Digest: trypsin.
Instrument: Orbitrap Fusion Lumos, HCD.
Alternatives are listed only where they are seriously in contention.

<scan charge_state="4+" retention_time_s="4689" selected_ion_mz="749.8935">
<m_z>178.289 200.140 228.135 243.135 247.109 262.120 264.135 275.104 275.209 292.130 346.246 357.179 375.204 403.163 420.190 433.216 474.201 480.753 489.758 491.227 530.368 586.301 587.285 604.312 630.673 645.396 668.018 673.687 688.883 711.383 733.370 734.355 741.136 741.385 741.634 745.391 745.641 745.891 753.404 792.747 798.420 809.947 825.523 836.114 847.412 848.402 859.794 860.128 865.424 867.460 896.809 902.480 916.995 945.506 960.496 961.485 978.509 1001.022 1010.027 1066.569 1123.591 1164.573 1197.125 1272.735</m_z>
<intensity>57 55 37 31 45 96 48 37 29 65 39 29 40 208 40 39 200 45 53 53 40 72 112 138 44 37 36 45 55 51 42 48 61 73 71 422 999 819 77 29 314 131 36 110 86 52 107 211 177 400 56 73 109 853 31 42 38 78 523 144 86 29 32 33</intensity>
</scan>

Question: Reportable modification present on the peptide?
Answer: Negative.

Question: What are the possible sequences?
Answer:
* QYQALFNLEGVDLEFRDEALDAIAKK, probability 0.99

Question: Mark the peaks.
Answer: 745.64: parent-NH3 4+, 945.51: y17 2+, 745.89: parent-NH3 4+ M+1, 1010.03: y18 2+, 745.39: parent-H2O 4+, 867.46: y15 2+, 798.42: y21 3+, 860.13: y23 3+ M+1, 403.16: b3-NH3, 474.20: b4-NH3, 865.42: b7, 1066.57: y19 2+, 604.31: b5, 809.95: y14 2+, 587.29: b5-NH3, 836.11: y22 3+, 917.00: y16 2+, 859.79: y23 3+, 262.12: internal FN, 1123.59: y20 2+, 847.41: b7-H2O, 1001.02: y18-H2O 2+, 753.40: y13 2+, 902.48: y24 3+, 586.30: b5-H2O, 292.13: b2, 200.14: internal AK, 688.88: y12 2+, 491.23: b4, 848.40: b7-NH3, 711.38: y19 3+, 734.36: b6-NH3, 264.14: a2, 673.69: y18 3+, 630.67: y17 3+, 961.49: b8-NH3, 733.37: b6-H2O, 375.20: internal LFN, 530.37: y5, 420.19: b3, 346.25: y3, 978.51: b8, 645.40: y6, 275.10: b2-NH3, 228.14: internal NL, 1197.13: y21 2+, 243.14: internal LE, 960.50: b8-H2O, 1164.57: b10, 275.21: y2, 357.18: internal NLE